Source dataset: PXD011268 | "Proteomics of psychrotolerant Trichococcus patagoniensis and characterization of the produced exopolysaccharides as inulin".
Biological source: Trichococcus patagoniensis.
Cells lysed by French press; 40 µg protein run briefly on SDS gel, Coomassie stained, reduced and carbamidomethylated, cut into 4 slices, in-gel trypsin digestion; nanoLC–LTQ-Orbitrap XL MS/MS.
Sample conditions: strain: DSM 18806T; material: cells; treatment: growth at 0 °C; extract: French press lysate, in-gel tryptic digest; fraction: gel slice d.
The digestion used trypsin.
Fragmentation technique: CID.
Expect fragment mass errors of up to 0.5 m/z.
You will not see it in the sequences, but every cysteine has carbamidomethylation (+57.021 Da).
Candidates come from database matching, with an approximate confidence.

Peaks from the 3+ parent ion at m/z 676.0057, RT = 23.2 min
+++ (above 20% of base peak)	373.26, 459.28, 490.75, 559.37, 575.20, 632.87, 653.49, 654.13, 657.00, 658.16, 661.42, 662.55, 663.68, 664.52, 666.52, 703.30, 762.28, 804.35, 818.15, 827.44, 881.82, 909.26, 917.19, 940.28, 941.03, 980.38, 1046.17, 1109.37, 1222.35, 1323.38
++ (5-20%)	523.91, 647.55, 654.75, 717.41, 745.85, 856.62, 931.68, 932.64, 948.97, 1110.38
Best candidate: RNMTGSDFAEITKTTPEK
Confidence in the match: 99%
Also possible: n/a
Formula: C85H140N24O31S
Theoretical neutral mass: 2024.9837 Da
Precursor error: +5.7 ppm
Share of listed intensity explained: 64%
Cleavages seen: 9 of 17
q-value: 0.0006
Taxon: Trichococcus patagoniensis
Fragment annotation: y5+ 575.20, y6+ +K 703.30, y7+ +T 804.35, y8+ +I 917.19, y8++ 459.28, y9++ +E 523.91, y10++ +A 559.37, y11++ +F 632.87, b8+ 909.26, b9+ +A 980.38, b9++ 490.75, b10+ +E 1109.37, b11+ +I 1222.35, b12+ +T 1323.38, b12++ 662.55, b15++ +KTT 827.44, b17++ +PE 940.28, b13-H2O++ 717.41, y3+ or y10+++ 373.26, b7+ or y14++ 762.28, b10+ 13C 1110.38